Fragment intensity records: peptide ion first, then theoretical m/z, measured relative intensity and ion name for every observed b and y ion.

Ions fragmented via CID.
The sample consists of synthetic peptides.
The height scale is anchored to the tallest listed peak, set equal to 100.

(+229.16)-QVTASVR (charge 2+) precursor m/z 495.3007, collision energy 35
815.48 [48] = b6
716.41 [100] = b5
632.37 [91] = y6
629.38 [53] = b4
558.34 [40] = b3
533.30 [36] = y5
457.30 [41] = b2
432.26 [17] = y4
361.22 [7] = y3
358.23 [69] = b1
274.19 [9] = y2
267.16 [1] = y5^2
216.63 [1] = y4^2
175.12 [64] = y1

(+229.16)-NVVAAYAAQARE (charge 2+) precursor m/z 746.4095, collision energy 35
1188.66 [8] = b10
1148.61 [30] = y11
1117.62 [12] = b9
1049.54 [100] = y10
989.56 [22] = b8
950.47 [90] = y9
918.52 [27] = b7
879.43 [44] = y8
847.49 [33] = b6
808.39 [33] = y7
684.42 [70] = b5
672.88 [87] = b11^2
645.33 [23] = y6
613.39 [46] = b4
574.29 [20] = y5
542.35 [50] = b3
525.27 [3] = y10^2
503.26 [5] = y4
475.74 [2] = y9^2
443.28 [55] = b2
375.20 [6] = y3
344.21 [47] = b1
304.16 [2] = y2

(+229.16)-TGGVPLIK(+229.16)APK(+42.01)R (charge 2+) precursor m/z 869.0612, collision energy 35
1563.00 [6] = b11
1406.90 [12] = y11
1349.88 [4] = y10
1295.85 [8] = b9
1292.86 [3] = y9
1224.81 [11] = b8
1193.79 [100] = y8
1096.74 [3] = y7
983.66 [8] = y6
782.01 [8] = b11^2
754.47 [13] = b6
703.96 [6] = y11^2
696.95 [2] = b10^2
675.45 [3] = y10^2
648.43 [7] = b9^2
646.93 [2] = y9^2
641.38 [2] = b5
612.91 [5] = b8^2
597.40 [24] = y8^2
544.33 [39] = b4
513.31 [9] = y4
445.26 [33] = b3
442.28 [7] = y3
388.24 [7] = b2
331.22 [5] = b1

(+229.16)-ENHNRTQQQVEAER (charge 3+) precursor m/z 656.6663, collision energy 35
1088.53 [9] = y9
987.49 [6] = y8
897.44 [100] = b13^2
880.46 [3] = b5
859.43 [7] = y7
832.92 [35] = b12^2
805.39 [34] = y13^2
797.40 [100] = b11^2
748.37 [10] = y12^2
732.88 [30] = b10^2
731.37 [9] = y6
724.36 [11] = b4
683.34 [38] = b9^2
679.84 [7] = y11^2
622.82 [4] = y10^2
619.32 [14] = b8^2
610.31 [15] = b3
603.31 [12] = y5
555.29 [11] = b7^2
504.24 [7] = y4
491.26 [3] = b6^2
473.26 [12] = b2
440.73 [10] = b5^2
375.20 [25] = y3
362.68 [3] = b4^2
359.21 [9] = b1
305.66 [4] = b3^2
304.16 [1] = y2

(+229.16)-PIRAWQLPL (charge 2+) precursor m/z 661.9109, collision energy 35
1094.67 [63] = b7
996.60 [1] = y8
981.58 [26] = b6
883.51 [3] = y7
853.52 [7] = b5
667.45 [2] = b4
596.41 [29] = b3
547.84 [100] = b7^2
491.30 [83] = b6^2
440.31 [2] = b2
427.27 [4] = b5^2
342.24 [4] = y3
229.15 [26] = y2

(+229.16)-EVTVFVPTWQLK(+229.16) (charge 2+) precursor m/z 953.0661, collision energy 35
1546.92 [6] = y11
1529.86 [3] = b11
1447.85 [12] = y10
1416.77 [3] = b10
1346.80 [8] = y9
1247.73 [32] = y8
1102.63 [2] = b8
1100.67 [20] = y7
1001.59 [100] = b7
904.53 [62] = b6
805.47 [51] = b5
803.50 [6] = y4
658.40 [21] = b4
617.42 [6] = y3
559.33 [15] = b3
489.36 [6] = y2
458.28 [9] = b2
376.28 [6] = y1
359.21 [7] = b1

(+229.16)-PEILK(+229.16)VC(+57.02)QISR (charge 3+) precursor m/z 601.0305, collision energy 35
1474.86 [1] = y10
1232.73 [2] = y8
1119.65 [3] = y7
813.99 [80] = b10^2
770.47 [50] = b9^2
762.39 [15] = y6
737.93 [6] = y10^2
713.93 [100] = b8^2
682.43 [9] = b4
673.41 [66] = y9^2
663.32 [16] = y5
649.90 [30] = b7^2
616.87 [17] = y8^2
569.35 [57] = b3
560.33 [19] = y7^2
520.35 [71] = b5^2
503.29 [6] = y4
456.27 [31] = b2
375.24 [5] = y3
262.15 [4] = y2
188.12 [4] = y3^2
175.12 [6] = y1

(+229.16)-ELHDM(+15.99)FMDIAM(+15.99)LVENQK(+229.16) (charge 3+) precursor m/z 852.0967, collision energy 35
1448.68 [3] = b10
1405.76 [2] = y10
1377.64 [4] = b9
1290.73 [1] = y9
1264.55 [4] = b8
1177.64 [9] = y8
1149.53 [4] = b7
1106.61 [8] = y7
1098.54 [3] = y16^2
1090.01 [22] = b16^2
1042.00 [2] = y15^2
1025.98 [26] = b15^2
1018.49 [4] = b6
968.96 [45] = b14^2
959.57 [15] = y6
915.95 [2] = y13^2
904.44 [40] = b13^2
871.42 [2] = b5
854.90 [15] = b12^2
842.44 [8] = y12^2
798.36 [100] = b11^2
768.90 [2] = y11^2
747.42 [50] = y4
724.38 [33] = b4
703.38 [2] = y10^2
689.32 [28] = b9^2
645.87 [2] = y9^2
632.78 [21] = b8^2
618.38 [28] = y3
609.36 [3] = b3
589.33 [2] = y8^2
575.27 [4] = b7^2
553.81 [2] = y7^2
509.75 [4] = b6^2
504.33 [13] = y2
480.29 [1] = y6^2
472.30 [2] = b2
436.21 [2] = b5^2
376.28 [19] = y1
362.70 [2] = b4^2
359.21 [2] = b1

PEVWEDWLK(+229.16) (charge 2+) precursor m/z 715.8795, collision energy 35
1204.66 [8] = y7
1105.59 [17] = y6
1055.48 [9] = b8
942.40 [8] = b7
919.51 [17] = y5
790.47 [19] = y4
756.32 [15] = b6
675.44 [17] = y3
641.29 [9] = b5
602.83 [100] = y7^2
512.25 [4] = b4
489.36 [21] = y2
376.28 [23] = y1
326.17 [8] = b3
227.10 [4] = b2